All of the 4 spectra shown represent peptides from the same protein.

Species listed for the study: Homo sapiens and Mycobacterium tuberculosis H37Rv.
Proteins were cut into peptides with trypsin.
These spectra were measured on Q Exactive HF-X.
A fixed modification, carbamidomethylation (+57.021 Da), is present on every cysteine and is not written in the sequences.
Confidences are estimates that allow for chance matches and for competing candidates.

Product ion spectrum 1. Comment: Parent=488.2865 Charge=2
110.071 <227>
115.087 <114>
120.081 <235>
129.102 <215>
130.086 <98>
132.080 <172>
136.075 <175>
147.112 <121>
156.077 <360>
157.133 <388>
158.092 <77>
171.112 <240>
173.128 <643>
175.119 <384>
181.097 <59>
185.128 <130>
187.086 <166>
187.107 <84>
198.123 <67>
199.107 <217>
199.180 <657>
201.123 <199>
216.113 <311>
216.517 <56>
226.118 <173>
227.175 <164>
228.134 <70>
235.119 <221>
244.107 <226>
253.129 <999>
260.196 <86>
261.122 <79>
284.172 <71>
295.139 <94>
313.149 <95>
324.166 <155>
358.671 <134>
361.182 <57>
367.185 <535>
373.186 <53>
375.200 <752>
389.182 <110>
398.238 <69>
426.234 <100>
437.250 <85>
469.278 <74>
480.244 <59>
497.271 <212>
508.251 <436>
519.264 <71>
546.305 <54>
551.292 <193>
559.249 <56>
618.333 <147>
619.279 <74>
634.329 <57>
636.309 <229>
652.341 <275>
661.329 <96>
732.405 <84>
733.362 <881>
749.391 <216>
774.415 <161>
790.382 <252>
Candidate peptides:
  LLPTNLAPH (confidence 99%)
Peak labels: 110.071 [imm H] | 156.077 [y1] | 199.180 [a2] | 227.175 [b2] | 235.119 [y2-H2O] | 253.129 [y2] | 295.139 [internal PTN-H2O] | 313.149 [internal PTN] | 324.166 [y3] | 375.200 [y7(2+)] | 426.234 [internal LPTN] | 437.250 [y4] | 497.271 [internal PTNLA] | 551.292 [y5] | 634.329 [y6-H2O] | 652.341 [y6] | 749.391 [y7]

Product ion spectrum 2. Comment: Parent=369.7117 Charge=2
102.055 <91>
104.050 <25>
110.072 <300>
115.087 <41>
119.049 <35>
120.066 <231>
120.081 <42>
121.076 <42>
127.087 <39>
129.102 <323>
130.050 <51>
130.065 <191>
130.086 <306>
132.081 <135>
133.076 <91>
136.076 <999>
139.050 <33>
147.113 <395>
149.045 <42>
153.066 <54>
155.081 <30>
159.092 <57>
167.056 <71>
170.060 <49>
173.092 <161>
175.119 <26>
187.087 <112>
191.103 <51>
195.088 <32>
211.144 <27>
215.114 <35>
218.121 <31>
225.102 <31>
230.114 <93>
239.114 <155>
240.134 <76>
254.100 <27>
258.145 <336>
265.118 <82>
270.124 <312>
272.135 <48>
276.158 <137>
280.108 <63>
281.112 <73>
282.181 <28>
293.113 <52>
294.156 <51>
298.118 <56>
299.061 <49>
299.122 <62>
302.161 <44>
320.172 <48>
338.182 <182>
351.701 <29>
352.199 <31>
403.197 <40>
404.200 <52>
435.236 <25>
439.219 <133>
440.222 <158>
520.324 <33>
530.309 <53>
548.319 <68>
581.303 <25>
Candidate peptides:
  HTVPLAT (confidence 95%)
Peak labels: 102.055 [y1-H2O] | 110.072 [imm H] | 120.066 [y1] | 173.092 [y2-H2O] | 191.103 [y2] | 218.121 [b4(2+)] | 239.114 [b2] | 282.181 [internal PLA] | 320.172 [b3-H2O] | 338.182 [b3] | 435.236 [b4] | 520.324 [a5] | 530.309 [b5-H2O] | 548.319 [b5]

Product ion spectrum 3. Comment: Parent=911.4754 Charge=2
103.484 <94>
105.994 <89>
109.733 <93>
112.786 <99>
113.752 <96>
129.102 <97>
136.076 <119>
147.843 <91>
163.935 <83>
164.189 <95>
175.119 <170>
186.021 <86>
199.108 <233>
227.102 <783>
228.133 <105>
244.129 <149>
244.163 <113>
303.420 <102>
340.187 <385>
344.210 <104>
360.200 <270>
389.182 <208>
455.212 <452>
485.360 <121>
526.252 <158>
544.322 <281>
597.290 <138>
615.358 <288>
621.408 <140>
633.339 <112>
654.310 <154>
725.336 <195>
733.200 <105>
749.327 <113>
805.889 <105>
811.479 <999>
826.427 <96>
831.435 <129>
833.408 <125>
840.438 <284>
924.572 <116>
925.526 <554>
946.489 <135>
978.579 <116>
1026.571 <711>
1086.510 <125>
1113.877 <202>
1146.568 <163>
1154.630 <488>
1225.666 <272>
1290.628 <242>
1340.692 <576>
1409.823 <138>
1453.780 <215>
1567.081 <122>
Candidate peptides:
  AAPELDAQTNPVAAINAR (confidence 99%)
Peak labels: 175.119 [y1] | 199.108 [internal PE-CO] | 227.102 [internal PE] | 228.133 [internal IN] | 340.187 [internal PEL] | 360.200 [y3] | 455.212 [internal PELD] | 526.252 [internal PELDA] | 544.322 [y5] | 597.290 [b6] | 615.358 [y6] | 654.310 [internal PELDAQ] | 811.479 [y8] | 831.435 [y16-H2O(2+)] | 840.438 [y16(2+)] | 925.526 [y9] | 1026.571 [y10] | 1154.630 [y11] | 1225.666 [y12] | 1340.692 [y13] | 1453.780 [y14]

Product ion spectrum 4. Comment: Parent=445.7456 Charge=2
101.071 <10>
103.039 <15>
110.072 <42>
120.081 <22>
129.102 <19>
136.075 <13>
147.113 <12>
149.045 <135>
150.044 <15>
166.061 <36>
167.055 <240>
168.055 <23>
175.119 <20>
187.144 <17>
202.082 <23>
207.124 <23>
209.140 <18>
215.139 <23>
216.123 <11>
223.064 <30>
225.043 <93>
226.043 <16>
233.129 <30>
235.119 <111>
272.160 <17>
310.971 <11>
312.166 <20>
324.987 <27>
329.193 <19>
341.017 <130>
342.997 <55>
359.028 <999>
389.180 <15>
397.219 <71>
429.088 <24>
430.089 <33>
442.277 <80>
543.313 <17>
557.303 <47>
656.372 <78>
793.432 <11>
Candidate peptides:
  PHVDIPGR (confidence 99%)
Peak labels: 110.072 [imm H] | 175.119 [y1] | 207.124 [a2] | 235.119 [b2] | 312.166 [y3-NH3] | 329.193 [y3] | 397.219 [y7(2+)] | 442.277 [y4] | 557.303 [y5] | 656.372 [y6] | 793.432 [y7]

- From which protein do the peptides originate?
  ESX-3 secretion system protein EccC3 (eccC3, P9WNA9, Mycobacterium tuberculosis).

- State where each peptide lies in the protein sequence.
  HTVPLAT (163-169), PHVDIPGR (265-272), AAPELDAQTNPVAAINAR (1033-1050), LLPTNLAPH (1061-1069).

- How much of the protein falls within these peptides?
  3% coverage, from 42 of 1330 residues.